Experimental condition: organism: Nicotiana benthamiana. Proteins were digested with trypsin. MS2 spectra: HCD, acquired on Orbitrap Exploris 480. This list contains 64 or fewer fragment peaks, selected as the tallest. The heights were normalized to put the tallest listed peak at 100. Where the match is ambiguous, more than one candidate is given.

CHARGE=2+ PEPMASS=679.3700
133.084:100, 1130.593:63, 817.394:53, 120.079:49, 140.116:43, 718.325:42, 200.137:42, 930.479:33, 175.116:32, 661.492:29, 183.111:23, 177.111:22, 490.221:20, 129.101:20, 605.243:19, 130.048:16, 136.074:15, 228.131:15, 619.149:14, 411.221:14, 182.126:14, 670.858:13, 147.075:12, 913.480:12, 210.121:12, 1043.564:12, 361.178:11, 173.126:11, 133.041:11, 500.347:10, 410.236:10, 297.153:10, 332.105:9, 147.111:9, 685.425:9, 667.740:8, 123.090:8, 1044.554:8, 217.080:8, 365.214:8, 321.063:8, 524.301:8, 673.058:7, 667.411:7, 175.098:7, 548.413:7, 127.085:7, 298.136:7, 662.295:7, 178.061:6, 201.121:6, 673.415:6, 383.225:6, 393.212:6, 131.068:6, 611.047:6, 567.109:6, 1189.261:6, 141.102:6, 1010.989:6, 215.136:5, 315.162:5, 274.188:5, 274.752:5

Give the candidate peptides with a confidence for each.
QVSLLVLDEADR
Estimated confidence: 99%

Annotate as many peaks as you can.
y1 (175.12), y3 (361.18), y4 (490.22), y5 (605.24), y6 (718.33), y7 (817.39), y8 (930.48), y9 (1043.56), y10 (1130.59), b2 (228.13), b3 (315.16), b2-H2O (210.12), b3-H2O (297.15), b3-NH3 (298.14), b4-H2O (410.24), b4-NH3 (411.22), b5-NH3 (524.30), a2 (200.14), prec-NH3 2+ (670.86), int. SL-CO (173.13), int. SL-H2O (183.11), int. SL (201.12)